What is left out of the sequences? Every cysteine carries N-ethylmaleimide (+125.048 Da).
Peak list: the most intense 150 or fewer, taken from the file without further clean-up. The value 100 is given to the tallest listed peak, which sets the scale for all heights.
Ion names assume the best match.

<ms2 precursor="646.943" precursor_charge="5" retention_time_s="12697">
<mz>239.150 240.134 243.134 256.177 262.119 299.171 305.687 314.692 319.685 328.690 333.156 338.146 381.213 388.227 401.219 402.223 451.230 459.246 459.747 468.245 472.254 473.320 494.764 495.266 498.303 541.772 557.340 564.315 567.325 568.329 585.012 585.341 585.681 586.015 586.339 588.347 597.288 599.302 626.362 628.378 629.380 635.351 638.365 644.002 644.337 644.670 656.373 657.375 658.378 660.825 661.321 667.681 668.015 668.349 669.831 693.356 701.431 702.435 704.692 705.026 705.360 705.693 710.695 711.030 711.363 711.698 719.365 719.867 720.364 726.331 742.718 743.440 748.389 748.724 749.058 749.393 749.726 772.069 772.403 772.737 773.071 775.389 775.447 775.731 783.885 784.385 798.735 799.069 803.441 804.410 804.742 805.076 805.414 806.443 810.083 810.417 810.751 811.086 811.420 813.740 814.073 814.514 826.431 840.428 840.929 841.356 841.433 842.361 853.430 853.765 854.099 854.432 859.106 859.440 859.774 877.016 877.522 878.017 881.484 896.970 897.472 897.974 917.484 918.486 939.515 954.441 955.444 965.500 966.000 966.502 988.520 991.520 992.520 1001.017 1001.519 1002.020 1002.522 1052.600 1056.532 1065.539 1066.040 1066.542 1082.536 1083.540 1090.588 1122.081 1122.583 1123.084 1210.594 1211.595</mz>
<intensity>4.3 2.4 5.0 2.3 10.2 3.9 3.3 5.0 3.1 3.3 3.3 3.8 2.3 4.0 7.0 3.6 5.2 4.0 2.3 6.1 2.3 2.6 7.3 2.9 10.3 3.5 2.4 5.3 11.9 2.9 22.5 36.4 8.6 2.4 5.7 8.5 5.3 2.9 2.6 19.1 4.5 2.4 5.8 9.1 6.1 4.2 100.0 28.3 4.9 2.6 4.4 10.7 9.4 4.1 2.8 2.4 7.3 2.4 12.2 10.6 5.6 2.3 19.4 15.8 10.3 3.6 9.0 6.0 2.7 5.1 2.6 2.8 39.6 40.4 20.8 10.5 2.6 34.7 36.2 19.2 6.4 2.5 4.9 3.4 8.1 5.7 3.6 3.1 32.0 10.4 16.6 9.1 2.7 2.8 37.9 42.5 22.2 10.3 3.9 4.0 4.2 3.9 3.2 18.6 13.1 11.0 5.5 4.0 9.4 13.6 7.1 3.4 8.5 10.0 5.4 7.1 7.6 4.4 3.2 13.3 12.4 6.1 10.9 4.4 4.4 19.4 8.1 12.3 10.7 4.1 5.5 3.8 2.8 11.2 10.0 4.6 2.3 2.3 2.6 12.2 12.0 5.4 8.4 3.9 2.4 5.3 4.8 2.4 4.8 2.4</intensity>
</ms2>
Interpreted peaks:
381.213 → y3
468.245 → y4
597.288 → y5
726.331 → y6
841.356 → y7
954.441 → y8
1082.536 → y9
541.772 → y9(2+)
1210.594 → y10
669.831 → y11(2+)
719.365 → y12(2+)
783.885 → y13(2+)
840.428 → y14(2+)
896.970 → y15(2+)
965.500 → y16(2+)
644.002 → y16(3+)
1001.017 → y17(2+)
667.681 → y17(3+)
1065.539 → y18(2+)
710.695 → y18(3+)
1122.081 → y19(2+)
748.389 → y19(3+)
772.069 → y20(3+)
810.083 → y21(3+)
859.106 → y22(3+)
256.177 → b2
498.303 → b4
585.341 → b5
656.373 → b6
328.690 → b6(2+)
803.441 → b7
917.484 → b8
459.246 → b8(2+)
988.520 → b9
494.764 → b9(2+)
660.825 → y11-H2O(2+)
661.321 → y11-NH3(2+)
1056.532 → y18-H2O(2+)
239.150 → b2-NH3
567.325 → b5-H2O
638.365 → b6-H2O
319.685 → b6-H2O(2+)
557.340 → a5
628.378 → a6
775.447 → a7
243.134 → internal-LE
262.119 → internal-FN
299.171 → internal-NAL
333.156 → internal-AFN
338.146 → internal-EAH
451.230 → internal-LEAH
459.747 → b8(2+) 13C
495.266 → b9(2+) 13C
568.329 → b5-H2O 13C
586.339 → b5 13C
629.380 → a6 13C
644.337 → y16(3+) 13C
644.670 → y16(3+) 13C2
657.375 → b6 13C
658.378 → b6 13C2
668.015 → y17(3+) 13C
668.349 → y17(3+) 13C2
711.030 → y18(3+) 13C
711.363 → y18(3+) 13C2
711.698 → y18(3+) 13C3
719.867 → y12(2+) 13C
720.364 → y12(2+) 13C2
748.724 → y19(3+) 13C
749.058 → y19(3+) 13C2
749.393 → y19(3+) 13C3
772.403 → y20(3+) 13C
772.737 → y20(3+) 13C2
773.071 → y20(3+) 13C3
784.385 → y13(2+) 13C
810.417 → y21(3+) 13C
810.751 → y21(3+) 13C2
811.086 → y21(3+) 13C3
840.929 → y14(2+) 13C
841.433 → y14(2+) 13C2
842.361 → y7 13C
859.440 → y22(3+) 13C
859.774 → y22(3+) 13C2
897.472 → y15(2+) 13C
897.974 → y15(2+) 13C2
918.486 → b8 13C
955.444 → y8 13C
966.000 → y16(2+) 13C
966.502 → y16(2+) 13C2
1001.519 → y17(2+) 13C
1002.020 → y17(2+) 13C2
1002.522 → y17(2+) 13C3
1066.040 → y18(2+) 13C
1066.542 → y18(2+) 13C2
1083.540 → y9 13C
1122.583 → y19(2+) 13C
1123.084 → y19(2+) 13C2
1211.595 → y10 13C
Matches:
  VRLESAFNALEAHIIEVQQKLDEESYAK (near certain)
Modified residues: none | Elemental formula: C143H228N38O47 | Theoretical neutral mass: 3229.6619 Da | Intensity explained: 79% | Cleavages seen: 23 of 27 | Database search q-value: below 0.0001 | Protein match: Hypoxia up-regulated protein 1 (Grp170, O46067) | Organism: Drosophila melanogaster | Observed mass: 3229.679 Da | Order taken from the database: V1-R2, L3-E4, Y26-K28

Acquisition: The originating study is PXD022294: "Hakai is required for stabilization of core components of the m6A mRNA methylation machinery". The sample under study is from Drosophila melanogaster. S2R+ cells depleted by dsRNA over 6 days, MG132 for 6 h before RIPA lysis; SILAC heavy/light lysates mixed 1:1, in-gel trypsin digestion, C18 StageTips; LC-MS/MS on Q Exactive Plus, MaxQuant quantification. Recorded for this sample: strain: S2R+; material: cells; genotype: control knockdown (lacZ dsRNA). The protease used was trypsin. Spectra were recorded on Q Exactive Plus using HCD fragmentation.